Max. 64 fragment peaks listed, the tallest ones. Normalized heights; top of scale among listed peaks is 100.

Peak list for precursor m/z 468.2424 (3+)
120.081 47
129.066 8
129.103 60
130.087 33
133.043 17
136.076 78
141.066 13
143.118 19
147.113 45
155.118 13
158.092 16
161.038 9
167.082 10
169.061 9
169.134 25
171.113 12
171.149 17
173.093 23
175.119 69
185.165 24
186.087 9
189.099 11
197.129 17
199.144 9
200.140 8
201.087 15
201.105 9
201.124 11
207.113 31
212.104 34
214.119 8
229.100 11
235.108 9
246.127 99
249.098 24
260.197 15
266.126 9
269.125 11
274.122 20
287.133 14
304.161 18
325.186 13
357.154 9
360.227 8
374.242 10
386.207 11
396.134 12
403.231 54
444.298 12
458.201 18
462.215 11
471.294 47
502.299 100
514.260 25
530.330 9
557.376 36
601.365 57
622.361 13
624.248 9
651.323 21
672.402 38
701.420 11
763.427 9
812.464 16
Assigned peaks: 175.12 y1, 304.16 y2, 403.23 y3, 502.30 y4, 601.37 y5, 672.40 y6, 274.12 b2, 158.09 y1-NH3, 287.13 y2-NH3, 386.21 y3-NH3, 812.46 y8-H2O, 133.04 a1, 246.13 a2
Matches:
* C(cam)IGGGQGTAVVVER | very high
Modified residues: carbamidomethylation on C1; Chemical formula: C57H99N19O20S; Theoretical neutral mass: 1401.7034 Da; Explained intensity: 35%; Bond coverage: 7 of 13; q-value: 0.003; Measured neutral mass: 1401.705 Da; Peptide ends: one end was not made by the enzyme

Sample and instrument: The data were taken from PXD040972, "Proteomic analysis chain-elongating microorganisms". Sample conditions: organism: Clostridium kluyveri-dominated enrichment culture; material: cell pellet; medium: mineral medium. Protein digestion was performed with trypsin. The instrument in this experiment was Q Exactive; ions were fragmented by HCD.